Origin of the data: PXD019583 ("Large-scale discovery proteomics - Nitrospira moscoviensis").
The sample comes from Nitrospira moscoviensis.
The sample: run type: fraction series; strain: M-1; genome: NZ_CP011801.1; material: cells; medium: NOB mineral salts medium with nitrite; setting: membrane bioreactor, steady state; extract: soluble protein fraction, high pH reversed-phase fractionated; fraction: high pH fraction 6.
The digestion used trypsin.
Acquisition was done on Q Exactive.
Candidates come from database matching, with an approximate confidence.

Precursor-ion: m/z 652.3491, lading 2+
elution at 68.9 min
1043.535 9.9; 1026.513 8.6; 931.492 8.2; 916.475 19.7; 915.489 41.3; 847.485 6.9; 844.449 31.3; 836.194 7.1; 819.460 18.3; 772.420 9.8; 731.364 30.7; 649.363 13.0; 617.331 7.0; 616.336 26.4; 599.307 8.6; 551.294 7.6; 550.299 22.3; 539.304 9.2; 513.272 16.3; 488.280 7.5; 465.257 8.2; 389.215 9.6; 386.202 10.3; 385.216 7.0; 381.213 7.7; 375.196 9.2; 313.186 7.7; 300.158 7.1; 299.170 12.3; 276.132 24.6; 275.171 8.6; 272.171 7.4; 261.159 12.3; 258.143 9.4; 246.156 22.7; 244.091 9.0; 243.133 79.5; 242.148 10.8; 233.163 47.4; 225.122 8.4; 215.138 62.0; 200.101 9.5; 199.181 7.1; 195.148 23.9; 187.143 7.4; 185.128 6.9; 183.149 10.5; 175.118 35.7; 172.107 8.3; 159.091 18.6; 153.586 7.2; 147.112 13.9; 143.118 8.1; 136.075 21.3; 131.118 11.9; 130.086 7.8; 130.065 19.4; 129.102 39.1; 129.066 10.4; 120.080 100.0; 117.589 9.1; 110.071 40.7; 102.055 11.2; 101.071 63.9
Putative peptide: LFQALDQLEAR
Confidence: 99%
Chemical formula: C58H94N16O18; Mass error: -7.3 ppm; Intensity explained: 43%; Species: Nitrospira moscoviensis; Measured neutral mass: 1302.684 Da
Ions assigned: 101.071 imm Q | 102.055 imm E | 120.080 imm F | 175.118 y1 | 233.163 a2 | 246.156 y2 | 261.159 b2 | 300.158 y5-NH3^2+ | 313.186 int QAL | 375.196 y3 | 389.215 b3 | 488.280 y4 | 513.272 y9-H2O^2+ | 599.307 y5-NH3 | 616.336 y5 | 731.364 y6 | 844.449 y7 | 915.489 y8 | 1026.513 y9-NH3 | 1043.535 y9